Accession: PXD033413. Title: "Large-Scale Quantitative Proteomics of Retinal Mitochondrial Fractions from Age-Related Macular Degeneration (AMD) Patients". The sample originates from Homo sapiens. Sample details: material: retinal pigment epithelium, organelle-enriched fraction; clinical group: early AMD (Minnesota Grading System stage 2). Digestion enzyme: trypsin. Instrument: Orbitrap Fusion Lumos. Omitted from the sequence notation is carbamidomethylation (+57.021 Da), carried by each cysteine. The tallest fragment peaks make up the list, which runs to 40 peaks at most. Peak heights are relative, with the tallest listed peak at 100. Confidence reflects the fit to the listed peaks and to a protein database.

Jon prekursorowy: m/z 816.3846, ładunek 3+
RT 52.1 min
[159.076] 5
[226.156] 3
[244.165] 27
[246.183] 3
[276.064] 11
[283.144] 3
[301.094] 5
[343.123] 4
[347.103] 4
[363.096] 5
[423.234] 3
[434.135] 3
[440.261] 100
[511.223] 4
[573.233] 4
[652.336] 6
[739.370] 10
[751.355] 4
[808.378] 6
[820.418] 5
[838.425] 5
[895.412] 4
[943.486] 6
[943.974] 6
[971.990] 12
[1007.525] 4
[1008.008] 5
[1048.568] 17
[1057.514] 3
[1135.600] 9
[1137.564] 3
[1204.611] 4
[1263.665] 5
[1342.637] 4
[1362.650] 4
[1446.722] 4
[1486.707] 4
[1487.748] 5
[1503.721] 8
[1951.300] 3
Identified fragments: y4 at 440.26; y6 at 652.34; y7 at 739.37; y8 at 838.43; y10 at 1048.57; y11 at 1135.60; y12 at 1263.67; y14 at 1487.75; y18^2 at 943.49; y19^2 at 971.99; y20^2 at 1007.53; b2 at 159.08; b4 at 434.14; y4-NH3 at 423.23; y8-H2O at 820.42; b3-H2O at 301.09; int(CD) at 276.06; int(CDA) at 347.10; int(SCD) at 363.10
Sequences that fit: {"ASCDAGPMVASHQSPLVSPDPPAR": "near certain, 99%"}
Mods: only the fixed ones
Elemental formula: C102H163N31O35S2
Precursor error: -2.0 ppm
Backbone bonds with an ion: 12 of 23
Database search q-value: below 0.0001
From protein: Plexin-B1 (PLXNB1, O43157)
Organism: Homo sapiens
Neutral mass: 2446.132 Da
Stretches of unproven order: A1-S2, C3-D4, P7-A10, S11-H12, P15-L16, P19-D20, P21-R24